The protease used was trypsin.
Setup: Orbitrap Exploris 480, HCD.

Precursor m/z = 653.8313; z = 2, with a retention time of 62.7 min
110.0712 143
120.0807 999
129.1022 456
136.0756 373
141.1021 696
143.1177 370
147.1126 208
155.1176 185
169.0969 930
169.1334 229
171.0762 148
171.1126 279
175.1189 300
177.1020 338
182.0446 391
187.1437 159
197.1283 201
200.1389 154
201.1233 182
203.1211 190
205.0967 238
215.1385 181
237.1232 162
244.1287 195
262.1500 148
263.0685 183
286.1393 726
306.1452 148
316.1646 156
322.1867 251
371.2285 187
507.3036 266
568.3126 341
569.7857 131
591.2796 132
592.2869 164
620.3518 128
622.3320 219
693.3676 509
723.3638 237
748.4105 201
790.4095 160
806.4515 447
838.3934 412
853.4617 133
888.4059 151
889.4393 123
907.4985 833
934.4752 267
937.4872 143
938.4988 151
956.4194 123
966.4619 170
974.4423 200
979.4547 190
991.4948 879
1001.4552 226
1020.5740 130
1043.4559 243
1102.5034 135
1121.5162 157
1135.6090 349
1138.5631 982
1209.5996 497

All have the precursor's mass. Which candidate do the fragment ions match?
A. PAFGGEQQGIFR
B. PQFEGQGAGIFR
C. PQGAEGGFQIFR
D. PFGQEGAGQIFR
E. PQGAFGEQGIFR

A: PAFGGEQQGIFR. Matching the b and y ions to the spectrum gives 11 for A, 6 for B, 3 for C, 5 for D and 4 for E.

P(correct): 99%
Matched peaks: F immonium at 120.0807; y10+ at 1138.5631; b2+ at 169.0969; y9+ at 991.4948; a2+ at 141.1021; y11+ at 1209.5996; y1+ at 175.1189; y8+ at 934.4752; y2+ at 322.1867; y6+ at 748.4105; b3+ at 316.1646; y10++ at 569.7857; y5+ at 620.3518